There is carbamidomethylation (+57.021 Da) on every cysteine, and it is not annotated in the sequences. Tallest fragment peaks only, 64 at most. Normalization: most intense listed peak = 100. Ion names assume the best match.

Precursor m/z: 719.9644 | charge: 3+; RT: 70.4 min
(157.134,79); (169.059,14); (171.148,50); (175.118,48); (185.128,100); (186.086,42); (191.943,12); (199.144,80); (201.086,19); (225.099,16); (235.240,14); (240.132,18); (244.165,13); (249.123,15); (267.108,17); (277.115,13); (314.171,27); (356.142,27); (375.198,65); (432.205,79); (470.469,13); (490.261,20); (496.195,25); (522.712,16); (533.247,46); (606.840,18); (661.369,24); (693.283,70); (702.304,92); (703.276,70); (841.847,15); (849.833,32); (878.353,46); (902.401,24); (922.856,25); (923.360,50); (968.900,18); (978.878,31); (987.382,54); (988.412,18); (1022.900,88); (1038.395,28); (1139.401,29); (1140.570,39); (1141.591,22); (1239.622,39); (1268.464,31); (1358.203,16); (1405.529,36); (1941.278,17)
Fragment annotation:
157.134 → a2
175.118 → y1
185.128 → b2
186.086 → internal GQ
201.086 → internal AE
249.123 → internal EF-CO
267.108 → internal EH
277.115 → internal EF
314.171 → b3
432.205 → y3
533.247 → y4
693.283 → y5
703.276 → y11^2
878.353 → y7
922.856 → y14^2
923.360 → y14^2 iso1
978.878 → y15-NH3^2
987.382 → y15^2
1022.900 → y16^2
1038.395 → y8
1268.464 → y10
1405.529 → y11
Sequences that fit:
#1 IAEFYEHETCGQCTPCR - 99%
Modified residues: only the fixed ones
Calculated monoisotopic mass: 2156.8714 Da
Bonds covered: 11 of 16
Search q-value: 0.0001
Protein match: NADH-quinone oxidoreductase subunit F (nuoF, O66841)
Protein positions: 338-354
Protein's organism: Aquifex aeolicus
Order taken from the database: F4-E6, E8-T9, G11-Q12, P15-C16

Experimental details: organism=Aquifex aeolicus. Experimental condition: strain: VF5; material: cells; medium: SME mineral medium with thiosulfate under H2/CO2; time: late exponential phase; extract: total protein extract (5% SDS), S-Trap digestion. Digestion of the proteins employed trypsin. Instrument used: Q Exactive. Fragmentation used: HCD.